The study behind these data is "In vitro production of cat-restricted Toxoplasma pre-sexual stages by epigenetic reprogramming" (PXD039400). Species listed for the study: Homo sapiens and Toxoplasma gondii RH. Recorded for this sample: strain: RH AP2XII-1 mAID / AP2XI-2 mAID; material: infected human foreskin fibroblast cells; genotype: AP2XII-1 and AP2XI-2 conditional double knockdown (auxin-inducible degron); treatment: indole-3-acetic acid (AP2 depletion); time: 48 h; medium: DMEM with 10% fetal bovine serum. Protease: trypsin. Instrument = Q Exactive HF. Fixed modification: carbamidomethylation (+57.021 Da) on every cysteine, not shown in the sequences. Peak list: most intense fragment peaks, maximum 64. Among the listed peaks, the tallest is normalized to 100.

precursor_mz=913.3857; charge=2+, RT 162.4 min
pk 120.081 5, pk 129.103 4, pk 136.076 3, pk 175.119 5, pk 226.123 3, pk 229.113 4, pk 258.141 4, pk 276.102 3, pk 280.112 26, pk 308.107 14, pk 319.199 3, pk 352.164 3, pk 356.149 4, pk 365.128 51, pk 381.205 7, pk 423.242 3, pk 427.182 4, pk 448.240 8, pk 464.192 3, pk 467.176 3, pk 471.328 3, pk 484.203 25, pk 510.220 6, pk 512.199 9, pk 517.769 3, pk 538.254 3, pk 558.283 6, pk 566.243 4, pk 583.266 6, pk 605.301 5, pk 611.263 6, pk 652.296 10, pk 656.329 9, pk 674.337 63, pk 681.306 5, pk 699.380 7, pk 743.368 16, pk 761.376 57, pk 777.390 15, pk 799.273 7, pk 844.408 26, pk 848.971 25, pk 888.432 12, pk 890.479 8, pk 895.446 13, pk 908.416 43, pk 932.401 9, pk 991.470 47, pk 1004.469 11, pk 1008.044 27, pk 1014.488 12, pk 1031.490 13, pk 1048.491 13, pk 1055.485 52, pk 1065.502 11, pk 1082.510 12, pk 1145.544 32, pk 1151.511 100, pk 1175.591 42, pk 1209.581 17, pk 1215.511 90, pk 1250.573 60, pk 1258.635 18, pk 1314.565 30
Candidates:
#1 CFGFVCFM(ox)SPEEATK 99%
Modifications: oxidation on M8
Formula: C80H116N18O25S3
Calculated monoisotopic mass: 1824.7521 Da
Mass error: +2.6 ppm
Share of listed intensity explained: 66%
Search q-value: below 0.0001
Measured neutral mass: 1824.757 Da
Order not shown by the fragments: C1-F2, P10-E11, A13-K15
What each peak is: y10-CH4SO at 1151.511, y10 at 1215.511, y6 at 674.337, y11-CH4SO at 1250.573, y7 at 761.376, y9 at 1055.485, b3 at 365.128, y9-CH4SO at 991.470, y8 at 908.416, y11 at 1314.565, a2 at 280.112, y8-CH4SO at 844.408, a4 at 484.203, y7-H2O at 743.368, b2 at 308.107, y6-H2O at 656.329, b4 at 512.199, y4 at 448.240, b5 at 611.263, immonium F at 120.081, y1-H2O at 129.103, int. PEEA at 427.182, int. PEE at 356.149, y3 at 319.199, int. FGF at 352.164